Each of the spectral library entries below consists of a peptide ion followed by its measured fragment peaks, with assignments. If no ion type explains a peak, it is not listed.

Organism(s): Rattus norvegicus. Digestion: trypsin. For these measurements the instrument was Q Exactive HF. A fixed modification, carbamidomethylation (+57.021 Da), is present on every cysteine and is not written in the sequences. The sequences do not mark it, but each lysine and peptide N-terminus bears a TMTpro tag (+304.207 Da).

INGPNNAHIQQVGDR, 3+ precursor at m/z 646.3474
110.07 / 100.0 = immonium H; 175.12 / 57.8 = y1; 305.21 / 30.2 = whole tag; 347.17 / 13.6 = y3; 418.30 / 30.8 = b1; 446.24 / 9.8 = y4; 532.34 / 26.0 = b2; 574.29 / 17.5 = y5; 589.36 / 44.8 = b3; 702.35 / 29.9 = y6;
703.36 / 33.4 = y13^2+; 815.44 / 31.6 = y7; 952.50 / 13.4 = y8; 968.51 / 9.8 = b7-17; 985.54 / 13.2 = b7
Reliability: near certain, 99%

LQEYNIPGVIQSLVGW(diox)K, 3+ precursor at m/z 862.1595
136.08 / 23.2 = immonium Y; 254.15 / 17.6 = internal PGV; 305.21 / 14.2 = whole tag; 367.23 / 8.4 = internal IPGV; 418.30 / 15.0 = b1; 451.32 / 54.6 = y1; 495.29 / 7.9 = internal PGVIQ; 546.36 / 8.2 = b2; 669.39 / 8.1 = y2; 675.40 / 20.0 = b3;
708.40 / 9.2 = y3-18; 726.41 / 35.7 = y3; 825.48 / 16.9 = y4; 838.46 / 15.6 = b4; 952.51 / 64.3 = b5; 1025.60 / 5.9 = y6; 1037.59 / 10.2 = a6; 1065.59 / 100.0 = b6; 1219.67 / 6.4 = b8; 1318.74 / 9.3 = b9
Reliability: very likely, 90%